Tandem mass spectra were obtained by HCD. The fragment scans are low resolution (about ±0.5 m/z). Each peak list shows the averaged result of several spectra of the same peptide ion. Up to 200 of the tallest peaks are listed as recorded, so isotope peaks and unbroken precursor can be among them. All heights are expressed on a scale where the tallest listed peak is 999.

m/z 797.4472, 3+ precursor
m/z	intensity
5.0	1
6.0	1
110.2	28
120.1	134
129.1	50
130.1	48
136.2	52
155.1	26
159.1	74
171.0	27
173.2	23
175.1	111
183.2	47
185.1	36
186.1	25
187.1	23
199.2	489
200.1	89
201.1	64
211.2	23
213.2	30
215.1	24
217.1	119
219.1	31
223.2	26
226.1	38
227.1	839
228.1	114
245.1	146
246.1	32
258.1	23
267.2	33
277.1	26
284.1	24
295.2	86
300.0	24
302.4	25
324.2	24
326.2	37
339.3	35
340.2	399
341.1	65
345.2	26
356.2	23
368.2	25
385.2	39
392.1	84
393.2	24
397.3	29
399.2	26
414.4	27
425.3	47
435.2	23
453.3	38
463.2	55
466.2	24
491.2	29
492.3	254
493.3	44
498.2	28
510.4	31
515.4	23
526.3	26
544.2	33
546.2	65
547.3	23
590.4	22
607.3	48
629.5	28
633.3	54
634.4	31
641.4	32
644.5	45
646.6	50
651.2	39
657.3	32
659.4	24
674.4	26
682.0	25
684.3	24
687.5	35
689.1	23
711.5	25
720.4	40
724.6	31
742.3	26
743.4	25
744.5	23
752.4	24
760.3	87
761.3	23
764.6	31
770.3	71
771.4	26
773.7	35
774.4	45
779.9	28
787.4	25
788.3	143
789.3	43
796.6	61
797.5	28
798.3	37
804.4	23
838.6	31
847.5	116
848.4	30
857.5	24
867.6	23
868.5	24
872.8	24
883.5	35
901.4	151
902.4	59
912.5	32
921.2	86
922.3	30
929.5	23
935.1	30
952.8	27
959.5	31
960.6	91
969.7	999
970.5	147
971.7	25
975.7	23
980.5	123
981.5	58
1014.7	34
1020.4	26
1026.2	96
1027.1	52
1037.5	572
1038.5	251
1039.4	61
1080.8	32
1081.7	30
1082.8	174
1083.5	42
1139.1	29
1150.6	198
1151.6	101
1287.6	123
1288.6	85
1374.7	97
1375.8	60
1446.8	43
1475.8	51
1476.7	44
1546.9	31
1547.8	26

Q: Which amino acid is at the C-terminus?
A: R = arginine.

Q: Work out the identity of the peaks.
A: 175.1 (y1 +R) | 345.2 (y3 +AV) | 492.3 (y4 +F) | 607.3 (y5 +D) | 720.4 (y6 +I) | 883.5 (y7 +Y) | 980.5 (y8 +P) | 1037.5 (y9 +G) | 1150.6 (y10 +I) | 1287.6 (y11 +H) | 1374.7 (y12 +S) | 1475.8 (y13 +T) | 847.5 (y15^2 +FA) | 921.2 (y16^2 +F) | 969.7 (y17^2 +P) | 1026.2 (y18^2 +I) | 1082.8 (y19^2 +L) | 1139.1 (y20^2 +L) | 227.1 (b2 +IL) | 340.2 (b3 +L) | 453.3 (b4 +I) | 960.6 (y17-H2O^2) | 199.2 (a2) | 120.1 (imm. F) | 493.3 (y4+i) | 981.5 (y8+i) | 1038.5 (y9+i) | 1151.6 (y10+i) | 1288.6 (y11+i) | 1375.8 (y12+i) | 1476.7 (y13+i)

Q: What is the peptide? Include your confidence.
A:
1) ILLIPFFATSHIGPYIDFAVR, probability 99%

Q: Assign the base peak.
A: The signal at m/z 969.7 is annotated y17^2: the last 17 residues (PFFATSHIGPYIDFAVR), charge 2+.

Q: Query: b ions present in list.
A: b2, b3 and b4.

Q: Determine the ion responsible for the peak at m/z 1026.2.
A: At m/z 1026.2 the ion is y18^2, which denotes the last 18 residues (IPFFATSHIGPYIDFAVR), charge 2+.

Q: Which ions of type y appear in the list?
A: y1, y3, y4, y5, y6, y7, y8, y9, y10, y11, y12, y13, y15, y16, y17, y18, y19 and y20.